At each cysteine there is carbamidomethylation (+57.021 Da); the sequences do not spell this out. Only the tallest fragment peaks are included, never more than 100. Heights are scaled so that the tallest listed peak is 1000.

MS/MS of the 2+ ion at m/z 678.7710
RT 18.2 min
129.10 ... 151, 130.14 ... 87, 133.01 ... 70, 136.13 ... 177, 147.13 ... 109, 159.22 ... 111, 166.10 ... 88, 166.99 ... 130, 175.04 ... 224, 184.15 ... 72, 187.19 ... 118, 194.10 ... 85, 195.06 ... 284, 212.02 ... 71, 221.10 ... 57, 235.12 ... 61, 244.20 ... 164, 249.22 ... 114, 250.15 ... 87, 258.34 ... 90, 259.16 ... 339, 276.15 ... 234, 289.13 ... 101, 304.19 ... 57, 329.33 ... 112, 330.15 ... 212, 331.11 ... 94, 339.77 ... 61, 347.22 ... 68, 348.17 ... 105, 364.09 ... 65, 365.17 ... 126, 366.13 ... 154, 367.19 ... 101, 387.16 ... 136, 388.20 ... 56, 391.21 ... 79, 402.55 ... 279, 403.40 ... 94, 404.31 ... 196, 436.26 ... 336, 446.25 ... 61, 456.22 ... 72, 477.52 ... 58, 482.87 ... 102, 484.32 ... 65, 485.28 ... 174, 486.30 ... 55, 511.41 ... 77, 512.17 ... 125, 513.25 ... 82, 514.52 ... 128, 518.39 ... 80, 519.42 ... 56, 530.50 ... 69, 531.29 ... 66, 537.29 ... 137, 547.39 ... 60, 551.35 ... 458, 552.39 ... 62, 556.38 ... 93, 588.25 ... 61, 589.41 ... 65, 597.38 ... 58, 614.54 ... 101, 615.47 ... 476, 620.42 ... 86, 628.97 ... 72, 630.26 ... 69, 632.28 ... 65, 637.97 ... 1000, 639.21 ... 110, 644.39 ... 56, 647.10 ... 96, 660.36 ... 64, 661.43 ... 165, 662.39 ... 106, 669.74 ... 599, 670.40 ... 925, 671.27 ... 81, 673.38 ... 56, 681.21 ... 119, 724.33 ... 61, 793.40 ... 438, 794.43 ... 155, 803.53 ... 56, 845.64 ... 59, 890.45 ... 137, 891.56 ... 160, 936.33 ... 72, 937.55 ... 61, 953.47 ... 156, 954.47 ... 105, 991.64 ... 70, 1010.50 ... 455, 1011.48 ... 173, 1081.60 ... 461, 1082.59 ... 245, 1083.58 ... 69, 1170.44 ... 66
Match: QM[+15.9949]AGCLEDCTR (99%)
Monoisotopic mass: 1355.5268 Da
Precursor error: +0.5 ppm
Matched intensity: 33%
Bonds covered: 6 of 10
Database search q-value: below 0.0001
Precursor neutral mass: 1355.527 Da
Fragment matches: y3 (436.26); y4 (551.35); y6 (793.40); y7 (953.47); y8 (1010.50); y9 (1081.60); b2 (276.15); b3 (347.22); b4 (404.31); b2-17 (259.16); b3-17 (330.15); b4-17 (387.16); b5-17 (547.39); b6-17 (660.36); precursor-18^2 (669.74); y4+i (552.39); y6+i (794.43); y7+i (954.47); y8+i (1011.48); y9+i (1082.59)

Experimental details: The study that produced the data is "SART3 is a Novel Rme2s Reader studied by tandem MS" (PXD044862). The analysed material came from Homo sapiens. Sample details: strain: HEK293T; material: cells; extract: GFP-Trap immunoprecipitation. The protein sample was treated with trypsin for digestion. Peptides were fragmented with HCD and the spectra were recorded on Orbitrap Fusion. Low-resolution MS/MS; allow 0.5 m/z on fragment masses.